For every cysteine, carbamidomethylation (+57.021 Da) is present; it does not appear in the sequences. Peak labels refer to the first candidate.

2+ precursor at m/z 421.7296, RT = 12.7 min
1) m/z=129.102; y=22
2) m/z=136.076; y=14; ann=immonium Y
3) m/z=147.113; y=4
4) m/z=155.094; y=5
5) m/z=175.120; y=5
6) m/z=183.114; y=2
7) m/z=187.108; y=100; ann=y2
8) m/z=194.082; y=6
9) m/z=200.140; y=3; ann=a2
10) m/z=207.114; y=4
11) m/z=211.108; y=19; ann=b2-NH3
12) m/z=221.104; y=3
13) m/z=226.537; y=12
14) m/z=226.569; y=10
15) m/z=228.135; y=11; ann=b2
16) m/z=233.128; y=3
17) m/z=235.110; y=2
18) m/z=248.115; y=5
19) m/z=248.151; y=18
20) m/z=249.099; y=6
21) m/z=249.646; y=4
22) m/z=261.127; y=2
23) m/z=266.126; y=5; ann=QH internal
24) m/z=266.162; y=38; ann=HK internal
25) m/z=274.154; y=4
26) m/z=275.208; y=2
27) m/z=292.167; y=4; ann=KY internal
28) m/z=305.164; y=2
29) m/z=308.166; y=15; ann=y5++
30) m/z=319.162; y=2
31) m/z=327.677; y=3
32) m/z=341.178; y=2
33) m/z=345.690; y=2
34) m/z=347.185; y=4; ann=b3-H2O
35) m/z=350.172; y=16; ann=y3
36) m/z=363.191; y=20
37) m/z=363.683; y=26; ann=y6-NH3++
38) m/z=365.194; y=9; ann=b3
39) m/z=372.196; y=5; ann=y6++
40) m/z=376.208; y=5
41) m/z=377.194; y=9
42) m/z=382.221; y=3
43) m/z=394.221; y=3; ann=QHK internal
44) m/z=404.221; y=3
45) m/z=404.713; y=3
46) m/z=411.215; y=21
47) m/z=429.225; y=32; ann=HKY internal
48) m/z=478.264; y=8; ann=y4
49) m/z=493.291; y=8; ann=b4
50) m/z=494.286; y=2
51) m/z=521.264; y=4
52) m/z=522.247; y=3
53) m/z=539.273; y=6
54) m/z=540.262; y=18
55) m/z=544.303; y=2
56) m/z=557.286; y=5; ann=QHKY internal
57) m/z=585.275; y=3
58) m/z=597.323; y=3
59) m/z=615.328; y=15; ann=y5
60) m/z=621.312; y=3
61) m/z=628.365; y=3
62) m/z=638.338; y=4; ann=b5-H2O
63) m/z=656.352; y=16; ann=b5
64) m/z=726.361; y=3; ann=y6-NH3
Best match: VQHKYPA
How sure: 0.98
Runners-up: none
Error: +0.0 ppm
Bond coverage: 5 of 6
Protein match: Peptidase S8 (CBS1_04240, A0ABX5QRB4)
Protein's organism: Fervidobacterium changbaicum
Peptide ends: one end was not made by the enzyme

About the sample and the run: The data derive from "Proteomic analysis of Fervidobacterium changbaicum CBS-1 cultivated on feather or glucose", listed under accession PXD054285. In terms of species, the sample is from Fervidobacterium changbaicum. Conditions of this sample: strain: CBS-1; genome: CP026721. Proteins were subjected to digestion with trypsin. The mass spectrometer used for acquisition was Orbitrap Exploris 480.